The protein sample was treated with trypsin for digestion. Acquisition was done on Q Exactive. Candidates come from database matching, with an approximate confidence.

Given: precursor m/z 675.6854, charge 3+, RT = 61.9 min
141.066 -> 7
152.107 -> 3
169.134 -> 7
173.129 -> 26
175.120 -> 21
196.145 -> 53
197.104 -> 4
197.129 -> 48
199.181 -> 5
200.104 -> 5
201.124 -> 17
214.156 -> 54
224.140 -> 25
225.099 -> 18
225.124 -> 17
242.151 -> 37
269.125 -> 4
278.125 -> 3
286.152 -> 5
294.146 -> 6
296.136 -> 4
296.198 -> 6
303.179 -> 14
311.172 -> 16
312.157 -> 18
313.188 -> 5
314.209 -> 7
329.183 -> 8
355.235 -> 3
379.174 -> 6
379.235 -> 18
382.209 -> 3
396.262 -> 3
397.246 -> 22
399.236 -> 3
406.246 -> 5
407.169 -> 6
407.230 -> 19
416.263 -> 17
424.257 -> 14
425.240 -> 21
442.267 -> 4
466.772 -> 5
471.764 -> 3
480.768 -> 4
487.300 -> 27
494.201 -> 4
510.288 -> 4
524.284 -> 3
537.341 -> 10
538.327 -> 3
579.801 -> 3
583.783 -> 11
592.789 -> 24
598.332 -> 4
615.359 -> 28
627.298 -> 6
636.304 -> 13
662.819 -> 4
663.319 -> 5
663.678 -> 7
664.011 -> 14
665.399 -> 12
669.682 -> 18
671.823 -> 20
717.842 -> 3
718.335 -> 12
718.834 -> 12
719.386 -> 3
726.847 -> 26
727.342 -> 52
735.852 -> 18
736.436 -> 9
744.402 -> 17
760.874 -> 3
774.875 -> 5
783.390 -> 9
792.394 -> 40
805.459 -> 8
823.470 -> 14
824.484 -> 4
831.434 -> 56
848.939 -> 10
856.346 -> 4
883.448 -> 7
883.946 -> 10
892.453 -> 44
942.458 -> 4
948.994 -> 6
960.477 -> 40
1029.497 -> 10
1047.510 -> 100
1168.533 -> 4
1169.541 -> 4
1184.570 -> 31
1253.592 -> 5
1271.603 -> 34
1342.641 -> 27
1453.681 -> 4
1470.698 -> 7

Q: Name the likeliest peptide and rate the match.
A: QLSLLQASHSESEQALQR
Confidence: 0.99
Also possible: none found

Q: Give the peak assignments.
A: 175.120: y1+, 303.179: y2+, 416.263: y3+, 487.300: y4+, 615.359: y5+, 744.402: y6+, 831.434: y7+, 960.477: y8+, 1047.510: y9+, 1184.570: y10+, 592.789: y10++, 1271.603: y11+, 636.304: y11++, 1342.641: y12+, 671.823: y12++, 1470.698: y13+, 735.852: y13++, 792.394: y14++, 848.939: y15++, 892.453: y16++, 948.994: y17++, 242.151: b2+, 329.183: b3+, 442.267: b4+, 286.152: y2-NH3+, 399.236: y3-NH3+, 598.332: y5-NH3+, 942.458: y8-H2O+, 1029.497: y9-H2O+, 583.783: y10-H2O++, 1253.592: y11-H2O+, 627.298: y11-H2O++, 662.819: y12-H2O++, 1453.681: y13-NH3+, 726.847: y13-H2O++, 727.342: y13-NH3++, 783.390: y14-H2O++, 883.448: y16-H2O++, 883.946: y16-NH3++, 224.140: b2-H2O+, 225.124: b2-NH3+, 311.172: b3-H2O+, 312.157: b3-NH3+, 424.257: b4-H2O+, 425.240: b4-NH3+, 537.341: b5-H2O+, 538.327: b5-NH3+, 665.399: b6-H2O+, 736.436: b7-H2O+, 823.470: b8-H2O+, 480.768: b9-H2O++, 524.284: b10-H2O++, 760.874: b14-H2O++, 214.156: a2+, 669.682: precursor-H2O+++, 173.129: internal LS-CO, 197.104: internal SH-CO, 200.104: internal QA, 201.124: internal LS, 225.099: internal SH, 278.125: internal ASH-H2O, 296.136: internal ASH, 296.198: internal LSL-H2O, 313.188: internal LQA, 314.209: internal LSL, 355.235: internal LLQ, 663.319: y12-H2O++ M+1

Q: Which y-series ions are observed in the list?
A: y1, y2, y3, y4, y5, y6, y7, y8, y9, y10, y11, y12, y13, y14, y15, y16 and y17.